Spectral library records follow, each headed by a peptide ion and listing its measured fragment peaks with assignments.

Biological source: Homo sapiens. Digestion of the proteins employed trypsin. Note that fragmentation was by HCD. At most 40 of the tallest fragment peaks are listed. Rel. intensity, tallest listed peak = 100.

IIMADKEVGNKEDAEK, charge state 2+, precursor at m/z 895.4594
```text
126.594(7.1)
129.103(12.3) (y1-H2O)
133.219(10.1)
147.114(7.6) (y1)
166.329(7.9)
199.182(69.9) (a2)
227.177(98.1) (b2)
258.147(14.6) (y2-H2O)
294.953(12.4)
295.014(12.4)
347.194(56.7) (y3)
363.802(11.7)
390.046(10.9)
429.257(12.4) (b4)
451.393(11.0)
462.223(19.7) (y4)
469.884(13.2)
509.994(22.0)
544.284(15.2) (b5)
623.815(19.7) (y11²⁺)
782.376(100.0) (y14²⁺)
789.762(16.1)
801.428(27.3) (b7)
886.456(66.5) (p-H2O²⁺)
890.430(75.8) (y8)
900.491(22.6) (b8)
989.495(20.3) (y9)
1100.527(19.9) (y10-H2O)
1118.541(71.1) (y10)
1137.327(17.8)
1246.637(22.3) (y11)
1328.707(14.0) (b12)
1361.647(21.0) (y12)
1396.538(15.7)
1432.741(20.5)
1514.755(18.4) (b14)
1564.744(19.2)
1770.676(17.7)
```
Assignment confidence: firm, 99%

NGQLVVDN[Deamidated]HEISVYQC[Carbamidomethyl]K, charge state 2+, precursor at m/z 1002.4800
```text
101.072(34.5) (immonium Q)
129.102(10.6) (y1-H2O)
136.076(8.2) (immonium Y)
147.113(7.2) (y1)
172.072(11.5) (b2)
186.088(9.3) (int(GQ))
189.098(11.0)
266.077(12.3)
282.120(6.1) (b3-H2O)
283.104(35.0) (b3-NH3)
289.133(5.9) (y2-H2O)
292.129(9.0) (int(YQ))
299.171(7.7) (int(GQL))
300.131(100.0) (b3)
307.144(44.5) (y2)
354.177(6.7)
368.193(6.5)
379.161(8.2)
396.188(17.3) (b4-NH3)
413.215(42.1) (b4)
417.193(12.5) (y3-H2O)
418.176(17.7) (y3-NH3)
435.203(10.9) (y3)
450.236(7.1)
467.263(6.9)
478.232(6.3) (int(SVYQ))
495.261(11.1) (b5-NH3)
512.285(8.8) (b5)
598.267(32.2) (y4)
697.334(8.9) (y5)
778.344(6.3)
784.367(27.5) (y6)
796.356(5.9)
897.453(15.7) (y7)
1004.399(7.7)
1026.497(10.1) (y8)
1163.553(16.3) (y9)
1278.584(9.8) (y10)
1393.615(8.7) (y11)
1492.677(8.1) (y12)
```
Assignment confidence: firm, 99%

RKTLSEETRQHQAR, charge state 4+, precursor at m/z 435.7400
```text
110.072(14.8) (immonium H)
112.087(8.6) (immonium R-NH3)
129.102(47.7)
162.611(14.3)
175.119(18.4) (y1)
187.144(6.7)
189.087(7.8) (int(SE-CO))
214.161(13.2)
217.082(6.9) (int(SE))
226.155(7.3)
227.168(11.5)
236.174(84.3)
241.166(11.3) (b4-H2O²⁺)
246.156(11.1) (y2)
250.171(11.4) (b4²⁺)
270.684(6.9)
279.690(25.9)
284.682(7.8) (b5-H2O²⁺)
285.203(14.3) (b2)
299.498(6.7) (y7³⁺)
368.241(11.0) (b3-H2O)
374.215(16.2) (y3)
386.251(9.6) (b3)
414.538(13.3) (y10³⁺)
426.732(8.6)
426.980(12.6)
427.229(11.4)
431.234(49.3) (p-H2O⁴⁺)
431.484(68.8) (p-NH3⁴⁺)
446.912(6.6)
448.744(51.8) (y7²⁺)
471.340(8.3) (a4)
499.336(9.7) (b4)
504.260(8.5) (y8-H2O²⁺)
513.266(54.1) (y8²⁺)
568.782(11.4) (y9-H2O²⁺)
577.787(51.6) (y9²⁺)
612.297(15.8) (y10-H2O²⁺)
621.303(100.0) (y10²⁺)
677.845(9.0) (y11²⁺)
```
Assignment confidence: good, 90%

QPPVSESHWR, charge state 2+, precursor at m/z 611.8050
```text
169.135(50.6) (int(PV-CO))
175.120(13.5) (y1)
180.114(25.9)
181.098(19.2)
197.130(6.5) (int(PV))
208.110(93.4) (b2-H2O)
209.094(26.8) (b2-NH3)
213.994(5.1)
221.086(20.0)
239.097(4.1)
266.152(5.3) (int(PVS-H2O))
267.000(4.0)
281.053(6.5)
282.053(4.0)
284.010(24.2)
284.163(5.3) (int(PVS))
285.010(24.6)
287.009(4.2)
299.064(4.0)
300.065(4.1)
306.150(4.3) (b3-NH3)
313.028(11.5)
355.073(58.1)
356.072(62.5)
357.070(31.7)
361.200(14.9) (y2)
405.219(3.8) (b4-NH3)
409.954(6.1)
454.973(3.8)
464.971(6.2)
498.259(6.1) (y3)
585.294(40.3) (y4)
593.337(3.9)
714.338(21.8) (y5)
783.341(4.1)
801.369(51.4) (y6)
846.268(3.7)
900.434(11.6) (y7)
931.148(4.0)
997.491(100.0) (y8)
```
Assignment confidence: firm, 99%